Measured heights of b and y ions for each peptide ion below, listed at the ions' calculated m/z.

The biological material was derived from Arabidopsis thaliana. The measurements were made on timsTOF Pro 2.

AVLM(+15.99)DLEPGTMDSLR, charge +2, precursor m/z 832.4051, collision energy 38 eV
(1233.578,61) <y11>
(1118.551,33) <y10>
(1005.467,39) <y9>
(876.424,100) <y8>
(788.386,27) <b7>
(779.372,23) <y7>
(722.350,34) <y6>
(659.343,18) <b6>
(621.302,32) <y5>
(546.259,41) <b5>
(490.262,15) <y4>
(431.232,34) <b4>
(375.235,49) <y3>
(284.197,17) <b3>

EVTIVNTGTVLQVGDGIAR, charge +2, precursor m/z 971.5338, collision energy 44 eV
(1499.818,6) <y15>
(1400.749,78) <y14>
(1354.758,40) <b13>
(1286.706,55) <y13>
(1185.659,35) <y12>
(1128.637,69) <y11>
(1127.631,29) <b11>
(1027.589,55) <y10>
(1014.547,62) <b10>
(928.521,72) <y9>
(815.437,56) <y8>
(757.409,59) <b7>
(687.378,100) <y7>
(656.361,63) <b6>
(588.310,59) <y6>
(542.318,84) <b5>
(531.289,54) <y5>
(443.250,17) <b4>
(330.166,47) <b3>

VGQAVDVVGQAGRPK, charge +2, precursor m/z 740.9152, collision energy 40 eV
(1125.637,14) <y11>
(1026.569,27) <y10>
(911.542,38) <y9>
(812.474,55) <y8>
(713.405,41) <y7>
(669.357,27) <b7>
(570.288,100) <b6>
(528.325,79) <y5>
(457.288,49) <y4>
(455.261,33) <b5>
(356.193,45) <b4>

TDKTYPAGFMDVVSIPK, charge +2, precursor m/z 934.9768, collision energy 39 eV
(1260.666,36) <y12>
(981.468,52) <b9>
(834.399,67) <b8>
(777.378,100) <b7>
(609.288,80) <b5>
(446.225,50) <b4>
(345.177,52) <b3>
(244.166,100) <y2>

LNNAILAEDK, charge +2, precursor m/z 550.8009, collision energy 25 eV
(987.511,48) <y9>
(873.468,78) <y8>
(759.425,37) <y7>
(688.388,100) <y6>
(575.304,49) <y5>
(462.219,41) <y4>
(413.214,84) <b4>
(342.177,66) <b3>

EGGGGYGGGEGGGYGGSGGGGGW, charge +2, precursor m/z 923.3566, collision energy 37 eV
(1470.552,16) <b19>
(1325.514,55) <y17>
(1269.477,45) <b16>
(1212.455,25) <b15>
(1155.434,53) <b14>
(1025.407,82) <y13>
(992.370,49) <b13>
(968.386,52) <y12>
(935.349,48) <b12>
(878.328,94) <b11>
(854.343,7) <y10>
(821.306,65) <b10>
(691.279,58) <y9>
(634.258,38) <y8>
(577.237,61) <y7>
(521.199,31) <b6>
(490.204,100) <y6>
(376.162,41) <y4>